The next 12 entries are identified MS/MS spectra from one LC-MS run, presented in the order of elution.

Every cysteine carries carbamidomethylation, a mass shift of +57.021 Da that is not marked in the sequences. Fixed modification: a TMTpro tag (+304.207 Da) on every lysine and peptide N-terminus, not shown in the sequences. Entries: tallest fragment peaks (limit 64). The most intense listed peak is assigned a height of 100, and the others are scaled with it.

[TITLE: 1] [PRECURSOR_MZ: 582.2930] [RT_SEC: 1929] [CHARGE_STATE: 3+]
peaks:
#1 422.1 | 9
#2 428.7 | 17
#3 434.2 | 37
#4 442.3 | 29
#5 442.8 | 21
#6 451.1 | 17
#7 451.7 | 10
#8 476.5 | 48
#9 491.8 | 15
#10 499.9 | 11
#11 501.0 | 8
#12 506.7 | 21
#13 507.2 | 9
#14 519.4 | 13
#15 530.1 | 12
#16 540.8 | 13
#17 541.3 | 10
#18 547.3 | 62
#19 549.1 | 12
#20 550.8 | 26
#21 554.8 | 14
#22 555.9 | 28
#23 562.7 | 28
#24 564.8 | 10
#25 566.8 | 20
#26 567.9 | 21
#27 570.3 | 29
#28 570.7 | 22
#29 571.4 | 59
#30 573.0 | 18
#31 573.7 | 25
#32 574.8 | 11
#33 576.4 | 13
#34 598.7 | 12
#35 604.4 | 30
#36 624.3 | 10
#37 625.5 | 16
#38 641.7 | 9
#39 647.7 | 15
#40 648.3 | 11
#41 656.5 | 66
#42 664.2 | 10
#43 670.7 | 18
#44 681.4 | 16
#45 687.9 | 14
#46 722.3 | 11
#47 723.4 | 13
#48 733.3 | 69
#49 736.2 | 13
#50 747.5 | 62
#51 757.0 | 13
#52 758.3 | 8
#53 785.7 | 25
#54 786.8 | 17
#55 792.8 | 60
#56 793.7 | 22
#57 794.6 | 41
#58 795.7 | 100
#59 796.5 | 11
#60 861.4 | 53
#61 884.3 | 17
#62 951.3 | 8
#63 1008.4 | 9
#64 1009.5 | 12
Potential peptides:
1. EPSEHQEAQMVR [almost certain]
Precursor neutral mass: 1743.857 Da
Identified fragments: 604.4 [y5], 733.3 [y6 +E], 861.4 [y7 +Q], 499.9 [y8^2 +H], 656.5 [y11^2 +PSE], 434.2 [b1 +E], 747.5 [b4 +PSE], 884.3 [b5 +H], 442.8 [b5^2], 506.7 [b6^2 +Q], 571.4 [b7^2 +E]

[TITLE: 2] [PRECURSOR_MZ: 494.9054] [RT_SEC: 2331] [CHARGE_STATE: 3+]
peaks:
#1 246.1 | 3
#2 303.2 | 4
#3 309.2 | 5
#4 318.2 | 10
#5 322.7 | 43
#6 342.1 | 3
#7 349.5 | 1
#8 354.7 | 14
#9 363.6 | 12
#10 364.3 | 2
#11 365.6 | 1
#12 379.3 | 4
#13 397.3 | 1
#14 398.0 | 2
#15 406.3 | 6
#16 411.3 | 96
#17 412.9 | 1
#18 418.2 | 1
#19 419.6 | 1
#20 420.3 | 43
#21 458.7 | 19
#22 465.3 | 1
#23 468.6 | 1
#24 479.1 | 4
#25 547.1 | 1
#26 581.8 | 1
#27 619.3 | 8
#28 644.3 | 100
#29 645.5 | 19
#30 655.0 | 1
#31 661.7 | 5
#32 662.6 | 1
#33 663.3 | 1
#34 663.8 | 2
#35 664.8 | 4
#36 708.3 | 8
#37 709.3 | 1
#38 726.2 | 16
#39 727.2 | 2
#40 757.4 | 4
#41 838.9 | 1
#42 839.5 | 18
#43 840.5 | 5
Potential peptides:
1. CCTLPEDQR [almost certain]
Precursor neutral mass: 1481.694 Da
Identified fragments: 303.2 [y2 +QR], 644.3 [y5 +PED], 322.7 [y5^2], 757.4 [y6 +L], 379.3 [y6^2], 726.2 [b3 +CCT], 363.6 [b3^2], 839.5 [b4 +L], 420.3 [b4^2], 708.3 [b3-H2O], 411.3 [b4-H2O^2], 645.5 [y5 iso1], 709.3 [b3-H2O iso1], 727.2 [b3 iso1], 840.5 [b4 iso1]

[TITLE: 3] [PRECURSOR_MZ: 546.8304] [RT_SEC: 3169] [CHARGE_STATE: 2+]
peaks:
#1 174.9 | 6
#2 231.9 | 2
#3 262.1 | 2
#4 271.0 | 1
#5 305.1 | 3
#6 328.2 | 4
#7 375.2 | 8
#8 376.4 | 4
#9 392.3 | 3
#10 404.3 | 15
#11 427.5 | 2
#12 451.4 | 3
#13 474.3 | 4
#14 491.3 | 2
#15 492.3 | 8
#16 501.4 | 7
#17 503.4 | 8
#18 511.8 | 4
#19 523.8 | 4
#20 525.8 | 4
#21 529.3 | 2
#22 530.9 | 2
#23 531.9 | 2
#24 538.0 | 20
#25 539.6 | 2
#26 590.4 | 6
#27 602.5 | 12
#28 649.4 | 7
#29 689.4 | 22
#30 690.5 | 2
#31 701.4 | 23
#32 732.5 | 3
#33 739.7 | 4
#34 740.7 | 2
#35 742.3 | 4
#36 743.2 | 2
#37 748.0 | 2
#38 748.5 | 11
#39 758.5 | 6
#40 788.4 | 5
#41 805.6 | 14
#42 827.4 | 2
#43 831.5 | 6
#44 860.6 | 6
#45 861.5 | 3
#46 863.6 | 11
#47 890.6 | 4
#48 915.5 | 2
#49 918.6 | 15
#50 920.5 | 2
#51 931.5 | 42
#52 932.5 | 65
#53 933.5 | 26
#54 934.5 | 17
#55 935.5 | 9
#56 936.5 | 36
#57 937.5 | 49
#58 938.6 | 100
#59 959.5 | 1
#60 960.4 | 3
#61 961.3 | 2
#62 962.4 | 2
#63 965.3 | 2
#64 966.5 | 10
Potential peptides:
1. VVVVGCR [almost certain]
Precursor neutral mass: 1091.646 Da
Identified fragments: 392.3 [y3 +GCR], 491.3 [y4 +V], 590.4 [y5 +V], 689.4 [y6 +V], 404.3 [b1 +V], 503.4 [b2 +V], 602.5 [b3 +V], 701.4 [b4 +V], 758.5 [b5 +G], 918.6 [b6 +C], 375.2 [y3-NH3], 474.3 [y4-NH3], 890.6 [a6], 538.0 [precursor-H2O^2], 690.5 [y6 iso1]

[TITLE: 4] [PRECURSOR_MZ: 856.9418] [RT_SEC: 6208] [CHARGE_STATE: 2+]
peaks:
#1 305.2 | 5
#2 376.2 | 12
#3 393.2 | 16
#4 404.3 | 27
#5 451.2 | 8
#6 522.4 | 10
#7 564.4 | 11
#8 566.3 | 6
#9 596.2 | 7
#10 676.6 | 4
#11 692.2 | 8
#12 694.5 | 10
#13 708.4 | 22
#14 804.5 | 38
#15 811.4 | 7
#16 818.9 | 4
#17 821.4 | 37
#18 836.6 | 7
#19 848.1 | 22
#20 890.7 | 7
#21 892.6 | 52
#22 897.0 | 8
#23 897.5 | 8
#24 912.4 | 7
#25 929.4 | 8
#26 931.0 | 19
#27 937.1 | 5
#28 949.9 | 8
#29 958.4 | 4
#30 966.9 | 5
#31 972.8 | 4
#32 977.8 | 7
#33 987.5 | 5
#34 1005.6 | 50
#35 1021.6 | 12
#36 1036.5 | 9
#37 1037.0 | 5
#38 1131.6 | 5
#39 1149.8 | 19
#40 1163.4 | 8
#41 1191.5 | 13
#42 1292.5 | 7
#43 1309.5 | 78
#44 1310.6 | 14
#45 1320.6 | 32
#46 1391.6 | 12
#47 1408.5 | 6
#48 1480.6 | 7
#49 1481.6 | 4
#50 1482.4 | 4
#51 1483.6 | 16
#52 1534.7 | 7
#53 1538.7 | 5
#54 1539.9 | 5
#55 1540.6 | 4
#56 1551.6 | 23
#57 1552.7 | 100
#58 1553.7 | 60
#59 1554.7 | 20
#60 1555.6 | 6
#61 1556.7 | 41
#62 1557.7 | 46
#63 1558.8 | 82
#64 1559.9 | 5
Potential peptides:
1. VCQEAIWEAFR [almost certain]
Precursor neutral mass: 1711.869 Da
Identified fragments: 393.2 [y3 +AFR], 522.4 [y4 +E], 708.4 [y5 +W], 892.6 [y7 +AI], 1021.6 [y8 +E], 1149.8 [y9 +Q], 1309.5 [y10 +C], 404.3 [b1 +V], 564.4 [b2 +C], 692.2 [b3 +Q], 1005.6 [b6 +EAI], 1191.5 [b7 +W], 1320.6 [b8 +E], 1391.6 [b9 +A], 1538.7 [b10 +F], 305.2 [y2-NH3], 1131.6 [y9-H2O], 804.5 [b4-NH3], 987.5 [b6-H2O], 376.2 [a1 or y3-NH3], 821.4 [y6 or b4], 848.1 [precursor-H2O^2], 1310.6 [y10 iso1], 1539.9 [b10 iso1]

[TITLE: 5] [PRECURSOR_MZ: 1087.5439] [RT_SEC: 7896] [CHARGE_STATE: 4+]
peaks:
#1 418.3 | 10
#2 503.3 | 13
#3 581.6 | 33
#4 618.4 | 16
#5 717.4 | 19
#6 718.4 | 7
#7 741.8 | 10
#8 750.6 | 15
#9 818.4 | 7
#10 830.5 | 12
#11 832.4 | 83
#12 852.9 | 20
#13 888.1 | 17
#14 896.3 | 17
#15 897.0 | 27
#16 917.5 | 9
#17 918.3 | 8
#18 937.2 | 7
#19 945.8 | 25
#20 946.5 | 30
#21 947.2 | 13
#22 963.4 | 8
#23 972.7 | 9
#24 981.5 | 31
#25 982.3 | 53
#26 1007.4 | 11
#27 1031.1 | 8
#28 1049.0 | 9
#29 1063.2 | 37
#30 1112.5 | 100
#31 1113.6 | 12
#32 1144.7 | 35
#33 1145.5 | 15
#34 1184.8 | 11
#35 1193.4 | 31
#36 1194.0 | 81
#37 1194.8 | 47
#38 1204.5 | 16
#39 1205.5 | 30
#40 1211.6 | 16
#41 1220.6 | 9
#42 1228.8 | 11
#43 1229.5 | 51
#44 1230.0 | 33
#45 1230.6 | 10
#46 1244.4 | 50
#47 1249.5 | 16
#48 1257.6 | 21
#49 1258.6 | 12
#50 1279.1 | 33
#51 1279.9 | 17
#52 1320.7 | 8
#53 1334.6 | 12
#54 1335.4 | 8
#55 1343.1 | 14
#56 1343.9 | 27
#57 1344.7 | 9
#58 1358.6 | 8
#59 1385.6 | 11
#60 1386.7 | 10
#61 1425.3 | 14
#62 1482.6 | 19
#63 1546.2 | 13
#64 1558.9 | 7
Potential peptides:
1. LYPSESYLQNYEVAYPDCSPVHLISEASLVDLNTR [almost certain]
Precursor neutral mass: 4346.146 Da
Identified fragments: 503.3 [y4], 618.4 [y5 +D], 717.4 [y6 +V], 830.5 [y7 +L], 917.5 [y8 +S], 1204.5 [y11 +SEA], 1112.5 [y20^2], 1194.0 [y21^2 +Y], 1229.5 [y22^2 +A], 1279.1 [y23^2 +V], 852.9 [y23^3], 1343.1 [y24^2 +E], 1546.2 [y27^2 +QNY], 1031.1 [y27^3], 418.3 [b1 +L], 581.6 [b2 +Y], 981.5 [b6], 1144.7 [b7 +Y], 1257.6 [b8 +L], 1385.6 [b9 +Q], 1249.5 [b18^2], 1184.8 [y21-H2O^2], 718.4 [y6 iso1], 1258.6 [b8 iso1], 1386.7 [b9 iso1]

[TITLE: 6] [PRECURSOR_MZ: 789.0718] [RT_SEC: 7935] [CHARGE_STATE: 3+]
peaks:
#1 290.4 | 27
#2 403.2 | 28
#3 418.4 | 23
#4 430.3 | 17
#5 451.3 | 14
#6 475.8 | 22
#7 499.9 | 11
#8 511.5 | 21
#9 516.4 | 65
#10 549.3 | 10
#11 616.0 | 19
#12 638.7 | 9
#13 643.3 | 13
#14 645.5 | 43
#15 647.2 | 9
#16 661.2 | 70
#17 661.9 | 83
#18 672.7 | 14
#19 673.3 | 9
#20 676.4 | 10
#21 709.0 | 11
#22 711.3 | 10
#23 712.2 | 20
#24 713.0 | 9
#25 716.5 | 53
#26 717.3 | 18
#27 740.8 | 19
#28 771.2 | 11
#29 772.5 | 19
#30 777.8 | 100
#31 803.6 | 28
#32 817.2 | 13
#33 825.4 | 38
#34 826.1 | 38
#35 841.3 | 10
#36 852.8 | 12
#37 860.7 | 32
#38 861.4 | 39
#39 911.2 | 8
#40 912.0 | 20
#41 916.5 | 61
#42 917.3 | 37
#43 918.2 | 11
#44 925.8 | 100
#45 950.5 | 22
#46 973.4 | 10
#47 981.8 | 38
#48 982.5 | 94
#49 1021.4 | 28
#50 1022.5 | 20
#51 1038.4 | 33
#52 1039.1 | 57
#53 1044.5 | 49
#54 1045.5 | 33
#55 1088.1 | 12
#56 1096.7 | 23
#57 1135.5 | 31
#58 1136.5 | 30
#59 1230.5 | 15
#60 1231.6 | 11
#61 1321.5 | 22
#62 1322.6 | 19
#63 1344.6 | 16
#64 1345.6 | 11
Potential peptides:
1. LGPACFANWQEAAELLDR [almost certain]
Precursor neutral mass: 2364.194 Da
Identified fragments: 290.4 [y2 +DR], 403.2 [y3 +L], 516.4 [y4 +L], 645.5 [y5 +E], 716.5 [y6 +A], 916.5 [y8 +EA], 1044.5 [y9 +Q], 1230.5 [y10 +W], 616.0 [y10^2], 1344.6 [y11 +N], 673.3 [y11^2], 418.4 [b1 +L], 643.3 [b4 +GPA], 803.6 [b5 +C], 950.5 [b6 +F], 1021.4 [b7 +A], 1135.5 [b8 +N], 1321.5 [b9 +W], 661.2 [b9^2], 825.4 [b12^2 +QEA], 861.4 [b13^2 +A], 925.8 [b14^2 +E], 981.8 [b15^2 +L], 1038.4 [b16^2 +L], 717.3 [y6 iso1], 917.3 [y8 iso1], 1022.5 [b7 iso1], 1045.5 [y9 iso1], 1231.6 [y10 iso1], 1322.6 [b9 iso1], 1345.6 [y11 iso1]

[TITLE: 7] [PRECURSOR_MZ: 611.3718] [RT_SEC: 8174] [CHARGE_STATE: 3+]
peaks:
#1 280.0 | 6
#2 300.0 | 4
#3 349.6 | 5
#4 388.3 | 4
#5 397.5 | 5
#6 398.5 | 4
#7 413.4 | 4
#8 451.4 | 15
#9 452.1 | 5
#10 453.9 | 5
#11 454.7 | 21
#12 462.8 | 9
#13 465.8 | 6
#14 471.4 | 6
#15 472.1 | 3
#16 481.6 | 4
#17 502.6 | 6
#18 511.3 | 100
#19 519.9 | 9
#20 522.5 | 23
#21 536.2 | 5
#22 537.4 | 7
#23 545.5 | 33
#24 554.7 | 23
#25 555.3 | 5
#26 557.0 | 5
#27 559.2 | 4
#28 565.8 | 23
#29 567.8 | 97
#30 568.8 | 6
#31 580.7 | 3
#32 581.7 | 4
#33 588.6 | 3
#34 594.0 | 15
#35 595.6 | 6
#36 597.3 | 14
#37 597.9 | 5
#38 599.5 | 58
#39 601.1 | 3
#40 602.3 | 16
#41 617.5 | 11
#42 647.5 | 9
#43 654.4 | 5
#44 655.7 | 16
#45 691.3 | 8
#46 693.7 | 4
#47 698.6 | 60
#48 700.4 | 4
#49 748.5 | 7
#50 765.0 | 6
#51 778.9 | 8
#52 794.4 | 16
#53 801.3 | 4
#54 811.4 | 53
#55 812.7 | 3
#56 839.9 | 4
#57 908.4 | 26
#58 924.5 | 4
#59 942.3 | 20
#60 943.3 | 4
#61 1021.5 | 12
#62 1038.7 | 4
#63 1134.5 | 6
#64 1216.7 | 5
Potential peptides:
1. INDFNLIVPILTR [almost certain]
Precursor neutral mass: 1831.094 Da
Identified fragments: 599.5 [y5], 698.6 [y6 +V], 349.6 [y6^2], 811.4 [y7 +I], 924.5 [y8 +L], 462.8 [y8^2], 1038.7 [y9 +N], 519.9 [y9^2], 647.5 [b3 +IND], 794.4 [b4 +F], 908.4 [b5 +N], 1021.5 [b6 +L], 511.3 [b6^2], 1134.5 [b7 +I], 567.8 [b7^2], 617.5 [b8^2 +V], 778.9 [b11^2 +PIL], 454.7 [b5^2 or y8-NH3^2]

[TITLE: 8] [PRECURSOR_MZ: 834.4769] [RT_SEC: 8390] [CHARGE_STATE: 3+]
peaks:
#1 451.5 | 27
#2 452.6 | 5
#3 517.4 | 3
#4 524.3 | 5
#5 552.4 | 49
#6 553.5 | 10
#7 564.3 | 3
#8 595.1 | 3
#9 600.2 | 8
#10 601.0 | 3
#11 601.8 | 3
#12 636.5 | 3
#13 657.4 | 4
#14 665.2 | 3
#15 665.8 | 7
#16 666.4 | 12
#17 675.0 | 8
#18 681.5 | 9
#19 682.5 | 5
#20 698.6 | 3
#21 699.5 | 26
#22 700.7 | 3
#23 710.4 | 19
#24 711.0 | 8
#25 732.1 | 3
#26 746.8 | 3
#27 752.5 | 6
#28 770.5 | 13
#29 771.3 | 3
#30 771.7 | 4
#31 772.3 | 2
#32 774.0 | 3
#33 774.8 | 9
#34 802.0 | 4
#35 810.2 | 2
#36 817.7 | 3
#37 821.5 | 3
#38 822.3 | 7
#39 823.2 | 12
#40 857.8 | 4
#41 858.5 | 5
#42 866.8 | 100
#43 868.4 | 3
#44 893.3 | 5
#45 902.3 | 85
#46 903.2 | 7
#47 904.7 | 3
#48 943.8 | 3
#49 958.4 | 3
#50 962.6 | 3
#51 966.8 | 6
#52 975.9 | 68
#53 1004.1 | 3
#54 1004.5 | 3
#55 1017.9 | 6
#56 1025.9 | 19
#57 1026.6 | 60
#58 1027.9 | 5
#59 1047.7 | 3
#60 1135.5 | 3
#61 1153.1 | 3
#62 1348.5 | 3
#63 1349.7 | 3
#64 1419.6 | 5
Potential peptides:
1. ELQGSLDSTLAQLAAFTK [almost certain]
Precursor neutral mass: 2500.409 Da
Identified fragments: 451.5 [y1 +K], 552.4 [y2 +T], 699.5 [y3 +F], 770.5 [y4 +A], 1047.7 [b7], 675.0 [b10^2 +STL], 710.4 [b11^2 +A], 774.8 [b12^2 +Q], 866.8 [b14^2 +LA], 902.3 [b15^2 +A], 975.9 [b16^2 +F], 681.5 [y3-H2O], 752.5 [y4-H2O], 657.4 [b3-H2O], 1025.9 [b17^2 or y17-H2O^2], 452.6 [y1 iso1], 553.5 [y2 iso1], 700.7 [y3 iso1]

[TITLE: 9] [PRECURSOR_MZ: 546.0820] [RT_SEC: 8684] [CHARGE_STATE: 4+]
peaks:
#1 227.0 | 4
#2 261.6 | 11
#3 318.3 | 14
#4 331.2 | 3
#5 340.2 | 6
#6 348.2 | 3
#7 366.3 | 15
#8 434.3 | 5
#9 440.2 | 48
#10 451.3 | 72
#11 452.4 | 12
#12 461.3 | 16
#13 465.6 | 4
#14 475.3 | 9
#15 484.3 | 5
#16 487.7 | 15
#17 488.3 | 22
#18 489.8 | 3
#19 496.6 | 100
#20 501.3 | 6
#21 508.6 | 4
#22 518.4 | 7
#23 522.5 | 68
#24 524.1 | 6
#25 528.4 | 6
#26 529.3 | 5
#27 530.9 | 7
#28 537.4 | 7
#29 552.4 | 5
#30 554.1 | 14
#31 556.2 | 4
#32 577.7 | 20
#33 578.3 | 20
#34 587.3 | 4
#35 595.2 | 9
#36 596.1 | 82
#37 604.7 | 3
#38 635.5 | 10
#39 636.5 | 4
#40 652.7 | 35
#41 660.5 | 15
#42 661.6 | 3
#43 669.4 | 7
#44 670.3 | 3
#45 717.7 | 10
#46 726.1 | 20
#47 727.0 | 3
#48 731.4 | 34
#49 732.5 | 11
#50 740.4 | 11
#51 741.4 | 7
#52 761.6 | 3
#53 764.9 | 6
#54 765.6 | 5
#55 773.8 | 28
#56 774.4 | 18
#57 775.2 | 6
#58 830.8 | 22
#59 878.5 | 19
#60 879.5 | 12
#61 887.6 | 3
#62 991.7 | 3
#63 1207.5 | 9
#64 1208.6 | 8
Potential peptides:
1. ELLAFLSEPEILAK [almost certain]
Precursor neutral mass: 2180.299 Da
Identified fragments: 451.3 [y1 +K], 522.5 [y2 +A], 261.6 [y2^2], 635.5 [y3 +L], 318.3 [y3^2], 552.4 [y7^2], 596.1 [y8^2 +S], 726.1 [y10^2 +FL], 761.6 [y11^2 +A], 660.5 [b3 +ELL], 731.4 [b4 +A], 878.5 [b5 +F], 991.7 [b6 +L], 773.8 [b11^2], 830.8 [b12^2 +L], 530.9 [b7-H2O^2], 764.9 [b11-H2O^2], 652.7 [y9^2 or b9^2], 717.7 [b10^2 or y10-NH3^2], 452.4 [y1 iso1], 636.5 [y3 iso1], 661.6 [b3 iso1], 732.5 [b4 iso1], 879.5 [b5 iso1]

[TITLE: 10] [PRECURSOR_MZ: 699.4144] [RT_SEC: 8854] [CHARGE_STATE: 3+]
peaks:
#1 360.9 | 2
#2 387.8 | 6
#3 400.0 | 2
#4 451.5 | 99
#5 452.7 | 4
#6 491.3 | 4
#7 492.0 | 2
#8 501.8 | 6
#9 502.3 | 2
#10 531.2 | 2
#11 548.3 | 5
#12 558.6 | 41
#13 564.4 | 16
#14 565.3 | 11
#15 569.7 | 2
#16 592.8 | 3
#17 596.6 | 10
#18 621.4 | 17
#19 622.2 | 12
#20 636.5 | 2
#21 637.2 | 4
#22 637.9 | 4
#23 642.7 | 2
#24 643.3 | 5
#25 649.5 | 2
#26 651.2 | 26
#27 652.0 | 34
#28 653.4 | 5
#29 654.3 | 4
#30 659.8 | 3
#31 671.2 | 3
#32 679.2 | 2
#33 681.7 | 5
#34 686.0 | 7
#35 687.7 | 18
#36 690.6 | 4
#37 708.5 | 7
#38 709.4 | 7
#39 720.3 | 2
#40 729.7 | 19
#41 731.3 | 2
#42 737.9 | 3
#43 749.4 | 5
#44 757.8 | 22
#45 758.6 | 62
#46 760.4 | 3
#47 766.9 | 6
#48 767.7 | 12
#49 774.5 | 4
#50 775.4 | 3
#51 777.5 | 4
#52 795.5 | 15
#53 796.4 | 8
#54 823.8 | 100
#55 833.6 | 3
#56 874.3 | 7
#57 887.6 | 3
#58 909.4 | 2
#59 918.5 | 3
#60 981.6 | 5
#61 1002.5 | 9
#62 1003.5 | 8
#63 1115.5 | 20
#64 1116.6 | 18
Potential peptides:
1. LENILDIWSSGLK [almost certain]
Precursor neutral mass: 2095.221 Da
Identified fragments: 451.5 [y1 +K], 564.4 [y2 +L], 621.4 [y3 +G], 708.5 [y4 +S], 795.5 [y5 +S], 981.6 [y6 +W], 491.3 [y6^2], 774.5 [b4], 887.6 [b5 +L], 1002.5 [b6 +D], 1115.5 [b7 +I], 558.6 [b7^2], 651.2 [b8^2 +W], 823.8 [b12^2], 777.5 [y5-H2O], 596.6 [y8-H2O^2], 729.7 [b10-H2O^2], 796.4 [y5 iso1], 1116.6 [b7 iso1]

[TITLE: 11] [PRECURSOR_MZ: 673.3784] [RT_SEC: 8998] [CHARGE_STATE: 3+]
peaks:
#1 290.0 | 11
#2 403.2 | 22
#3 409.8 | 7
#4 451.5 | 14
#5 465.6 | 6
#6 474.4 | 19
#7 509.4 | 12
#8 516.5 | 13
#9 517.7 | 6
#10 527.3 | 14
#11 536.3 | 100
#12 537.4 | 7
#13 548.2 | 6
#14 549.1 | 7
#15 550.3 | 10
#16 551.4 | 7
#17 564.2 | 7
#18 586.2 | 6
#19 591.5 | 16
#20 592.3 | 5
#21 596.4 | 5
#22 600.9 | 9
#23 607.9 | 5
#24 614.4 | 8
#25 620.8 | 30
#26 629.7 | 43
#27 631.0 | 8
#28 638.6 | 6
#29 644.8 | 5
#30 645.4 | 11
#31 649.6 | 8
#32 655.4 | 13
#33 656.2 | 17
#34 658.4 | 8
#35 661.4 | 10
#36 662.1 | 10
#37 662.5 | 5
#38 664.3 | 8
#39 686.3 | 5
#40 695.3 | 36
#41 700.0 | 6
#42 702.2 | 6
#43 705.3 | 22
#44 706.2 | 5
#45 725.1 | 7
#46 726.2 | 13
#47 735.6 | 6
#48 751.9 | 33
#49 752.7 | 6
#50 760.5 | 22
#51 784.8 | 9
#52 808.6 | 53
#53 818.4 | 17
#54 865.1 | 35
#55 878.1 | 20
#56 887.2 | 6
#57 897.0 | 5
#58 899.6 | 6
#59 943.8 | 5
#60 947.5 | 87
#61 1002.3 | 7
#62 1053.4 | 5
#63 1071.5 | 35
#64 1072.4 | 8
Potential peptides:
1. LGDDLEPTLMLLLDR [almost certain]
Precursor neutral mass: 2017.113 Da
Identified fragments: 290.0 [y2 +DR], 403.2 [y3 +L], 516.5 [y4 +L], 760.5 [y6 +ML], 1071.5 [y9 +PTL], 536.3 [y9^2], 600.9 [y10^2 +E], 705.3 [b4], 818.4 [b5 +L], 947.5 [b6 +E], 474.4 [b6^2], 629.7 [b9^2 +PTL], 695.3 [b10^2 +M], 751.9 [b11^2 +L], 808.6 [b12^2 +L], 865.1 [b13^2 +L], 527.3 [y9-H2O^2], 620.8 [b9-H2O^2], 517.7 [y4 iso1], 706.2 [b4 iso1], 1072.4 [y9 iso1]

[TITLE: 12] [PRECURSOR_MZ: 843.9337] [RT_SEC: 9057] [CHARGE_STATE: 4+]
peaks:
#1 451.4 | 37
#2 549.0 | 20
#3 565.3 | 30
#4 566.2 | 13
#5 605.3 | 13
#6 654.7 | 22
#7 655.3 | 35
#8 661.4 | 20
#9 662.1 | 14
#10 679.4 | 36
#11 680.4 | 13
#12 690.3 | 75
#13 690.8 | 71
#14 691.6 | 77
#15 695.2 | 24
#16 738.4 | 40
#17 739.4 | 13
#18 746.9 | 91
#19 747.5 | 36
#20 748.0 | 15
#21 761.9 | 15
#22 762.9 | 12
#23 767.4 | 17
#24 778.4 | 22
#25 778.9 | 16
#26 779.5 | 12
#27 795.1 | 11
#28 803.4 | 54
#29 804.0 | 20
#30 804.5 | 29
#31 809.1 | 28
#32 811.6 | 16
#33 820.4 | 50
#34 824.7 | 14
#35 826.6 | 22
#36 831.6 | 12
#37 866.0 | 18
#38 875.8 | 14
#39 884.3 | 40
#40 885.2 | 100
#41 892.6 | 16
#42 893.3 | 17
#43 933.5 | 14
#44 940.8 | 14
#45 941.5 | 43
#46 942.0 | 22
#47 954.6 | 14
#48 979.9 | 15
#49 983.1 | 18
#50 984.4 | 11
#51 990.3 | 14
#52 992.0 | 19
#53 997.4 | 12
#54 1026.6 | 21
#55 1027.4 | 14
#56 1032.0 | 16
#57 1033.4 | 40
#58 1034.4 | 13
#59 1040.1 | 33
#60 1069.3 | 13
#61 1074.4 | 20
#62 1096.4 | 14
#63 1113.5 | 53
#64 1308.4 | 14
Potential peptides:
1. ICQDCDLVALLEDDSGMELLVNNK [almost certain]
Precursor neutral mass: 3371.706 Da
Identified fragments: 451.4 [y1 +K], 565.3 [y2 +N], 679.4 [y3 +N], 778.4 [y4 +V], 820.4 [y12^2], 884.3 [y13^2 +E], 941.5 [y14^2 +L], 997.4 [y15^2 +L], 1033.4 [y16^2 +A], 1096.4 [b6], 983.1 [b14^2], 1026.6 [b15^2 +S], 661.4 [y3-H2O or y9^2], 803.4 [b4-H2O or b11^2], 566.2 [y2 iso1], 680.4 [y3 iso1]

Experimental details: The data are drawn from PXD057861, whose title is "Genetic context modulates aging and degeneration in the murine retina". The analysed material came from Mus musculus. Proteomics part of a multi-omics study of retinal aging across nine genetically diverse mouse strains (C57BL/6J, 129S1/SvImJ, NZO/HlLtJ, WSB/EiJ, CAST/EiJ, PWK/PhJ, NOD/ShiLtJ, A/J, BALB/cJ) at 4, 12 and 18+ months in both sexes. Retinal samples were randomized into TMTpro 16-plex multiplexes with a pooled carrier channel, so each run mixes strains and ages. Experimental condition: material: retina; mixed conditions: nine mouse strains at 4, 12 and 18 months, both sexes, plus pooled carrier channel. The sample was digested using trypsin. For these measurements the instrument was Orbitrap Eclipse and fragmentation was done by CID. Expect fragment mass errors of up to 0.5 m/z.